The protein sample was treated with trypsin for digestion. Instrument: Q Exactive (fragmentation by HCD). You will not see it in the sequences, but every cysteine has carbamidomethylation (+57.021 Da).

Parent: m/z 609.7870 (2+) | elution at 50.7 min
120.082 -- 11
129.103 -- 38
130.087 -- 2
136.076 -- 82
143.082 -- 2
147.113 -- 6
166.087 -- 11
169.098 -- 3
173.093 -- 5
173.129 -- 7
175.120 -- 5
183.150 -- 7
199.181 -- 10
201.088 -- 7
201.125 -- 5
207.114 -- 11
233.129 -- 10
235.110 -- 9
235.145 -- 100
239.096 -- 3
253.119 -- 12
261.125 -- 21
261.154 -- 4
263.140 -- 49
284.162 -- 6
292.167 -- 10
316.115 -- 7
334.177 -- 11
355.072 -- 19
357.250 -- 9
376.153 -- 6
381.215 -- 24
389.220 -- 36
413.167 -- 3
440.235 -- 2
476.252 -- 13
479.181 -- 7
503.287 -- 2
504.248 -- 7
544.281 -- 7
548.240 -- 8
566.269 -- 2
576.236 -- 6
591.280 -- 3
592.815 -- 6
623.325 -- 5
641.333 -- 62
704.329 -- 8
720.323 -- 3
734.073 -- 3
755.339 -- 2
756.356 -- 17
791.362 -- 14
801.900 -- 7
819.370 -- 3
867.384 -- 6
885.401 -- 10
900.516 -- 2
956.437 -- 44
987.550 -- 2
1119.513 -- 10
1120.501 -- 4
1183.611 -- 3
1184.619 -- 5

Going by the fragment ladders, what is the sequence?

In neutral form, the 2+ precursor at m/z 609.7870 has a mass of 1217.559 Da.

Series: y; read from: C-terminus; start: water plus a proton (19.018):
y1 166.087: +147.069 = F
y2 253.119: +87.032 = S
y3 381.215: +128.096 = K
y4 544.281: +163.066 = Y
y5 641.333: +97.052 = P
y6 756.356: +115.023 = D
y7 885.401: +129.045 = E
y8 956.437: +71.036 = A
y9 1119.513: +163.076 = Y
Delta (MH+ - last y): 99.05 = V

We read the b series from the N-terminus, starting from a proton (1.007):
b2 263.140: +262.133 = perhaps V + Y (order unknown)
b3 334.177: +71.037 = A

Assigned peptide VYAEDPYKSF, theoretical mass 1217.560 Da.

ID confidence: firm, 99%
Annotated peaks:
120.08,immonium F
136.08,immonium Y
166.09,y1
173.09,internal-AE-CO
201.09,internal-AE
233.13,internal-PY-CO
235.11,y2-H2O
235.15,a2
253.12,y2
261.13,internal-PY
263.14,b2
292.17,internal-YK
316.12,internal-AED
334.18,b3
376.15,internal-DPY
381.22,y3
389.22,internal-PYK
413.17,internal-AEDP
476.25,internal-PYKS
479.18,internal-YAED
504.25,internal-DPYK
544.28,y4
623.33,y5-H2O
641.33,y5
756.36,y6
867.38,y7-H2O
885.40,y7
956.44,y8
1119.51,y9